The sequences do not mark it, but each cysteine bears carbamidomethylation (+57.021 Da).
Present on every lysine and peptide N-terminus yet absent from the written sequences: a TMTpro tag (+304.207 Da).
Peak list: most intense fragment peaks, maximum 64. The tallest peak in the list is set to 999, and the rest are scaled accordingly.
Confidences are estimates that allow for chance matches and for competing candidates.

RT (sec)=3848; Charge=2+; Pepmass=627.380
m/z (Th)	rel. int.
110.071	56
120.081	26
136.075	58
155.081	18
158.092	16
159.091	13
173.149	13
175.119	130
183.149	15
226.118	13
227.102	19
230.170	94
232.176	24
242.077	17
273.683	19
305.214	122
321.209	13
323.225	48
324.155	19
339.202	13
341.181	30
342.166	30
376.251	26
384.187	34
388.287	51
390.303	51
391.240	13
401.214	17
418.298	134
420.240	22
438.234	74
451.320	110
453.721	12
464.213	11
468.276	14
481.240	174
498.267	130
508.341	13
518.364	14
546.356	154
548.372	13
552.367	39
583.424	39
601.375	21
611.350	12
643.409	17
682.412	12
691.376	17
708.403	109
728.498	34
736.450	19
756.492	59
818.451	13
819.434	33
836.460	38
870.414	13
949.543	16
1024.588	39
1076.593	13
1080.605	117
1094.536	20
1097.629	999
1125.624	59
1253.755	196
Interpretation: LQPLPPER (prob. 0.99)
PTMs: only the fixed ones | Theoretical neutral mass: 1252.7464 Da | Intensity explained: 40% | Cleavages seen: 6 of 7 | Precursor neutral mass: 1252.745 Da
Interpreted peaks:
| m/z | ion |
|---|---|
| 158.092 | y1-NH3 |
| 175.119 | y1 |
| 305.214 | tag ion |
| 324.155 | int. PPE |
| 339.202 | int. QPL |
| 384.187 | y3-NH3 |
| 390.303 | a1 |
| 401.214 | y3 |
| 418.298 | b1 |
| 481.240 | y4-NH3 |
| 498.267 | y4 |
| 518.364 | a2 |
| 546.356 | b2 |
| 611.350 | y5 |
| 643.409 | b3 |
| 691.376 | y6-NH3 |
| 708.403 | y6 |
| 728.498 | a4 |
| 756.492 | b4 |
| 818.451 | y7-H2O |
| 819.434 | y7-NH3 |
| 836.460 | y7 |
| 1253.755 | p |

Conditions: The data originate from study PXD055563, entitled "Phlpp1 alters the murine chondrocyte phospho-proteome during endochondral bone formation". Organism of origin: Mus musculus. Sample conditions: material: chondrocytes; extract: total protein (unenriched); fraction: 05. Proteins were digested with trypsin. The instrument used was Orbitrap Fusion Lumos.